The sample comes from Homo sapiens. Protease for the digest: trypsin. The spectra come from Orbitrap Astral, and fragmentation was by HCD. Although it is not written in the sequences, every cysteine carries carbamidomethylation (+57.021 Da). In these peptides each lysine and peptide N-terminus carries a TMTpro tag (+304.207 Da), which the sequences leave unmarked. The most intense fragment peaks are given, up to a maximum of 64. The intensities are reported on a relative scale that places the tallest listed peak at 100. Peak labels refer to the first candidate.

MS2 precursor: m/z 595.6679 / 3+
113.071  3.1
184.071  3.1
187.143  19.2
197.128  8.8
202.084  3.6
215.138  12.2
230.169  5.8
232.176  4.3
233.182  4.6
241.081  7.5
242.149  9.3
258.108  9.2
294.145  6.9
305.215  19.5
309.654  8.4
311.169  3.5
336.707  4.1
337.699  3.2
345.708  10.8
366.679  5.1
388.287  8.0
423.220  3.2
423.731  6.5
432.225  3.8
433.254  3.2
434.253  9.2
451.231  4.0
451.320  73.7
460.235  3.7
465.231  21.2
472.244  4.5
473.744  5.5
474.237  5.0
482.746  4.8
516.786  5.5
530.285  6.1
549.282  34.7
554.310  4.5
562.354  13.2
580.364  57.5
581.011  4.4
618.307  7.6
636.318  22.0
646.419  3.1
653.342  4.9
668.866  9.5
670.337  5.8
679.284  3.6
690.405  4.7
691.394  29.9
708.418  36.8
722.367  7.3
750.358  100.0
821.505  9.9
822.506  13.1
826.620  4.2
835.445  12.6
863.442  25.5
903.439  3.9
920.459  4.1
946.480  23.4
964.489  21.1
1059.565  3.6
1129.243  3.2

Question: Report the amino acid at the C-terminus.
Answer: Lysine, written K.

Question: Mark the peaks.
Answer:
750.358  b4
451.320  y1
580.364  y2
708.418  y3
549.282  b2
691.394  y3-NH3
863.442  b5
946.480  b6-H2O
636.318  b3
964.489  b6
305.215  whole tag
187.143  internal-LT-CO
562.354  y2-H2O
835.445  a5
215.138  internal-LT
345.708  y3-H2O 2+
821.505  y4
242.149  internal-LQ
258.108  internal-QE
434.253  b1
197.128  internal-LT-H2O
618.307  b3-H2O
722.367  a4
690.405  y3-H2O
1059.565  b7-H2O

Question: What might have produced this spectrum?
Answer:
1) EDSNLTLQEK (confidence 0.99)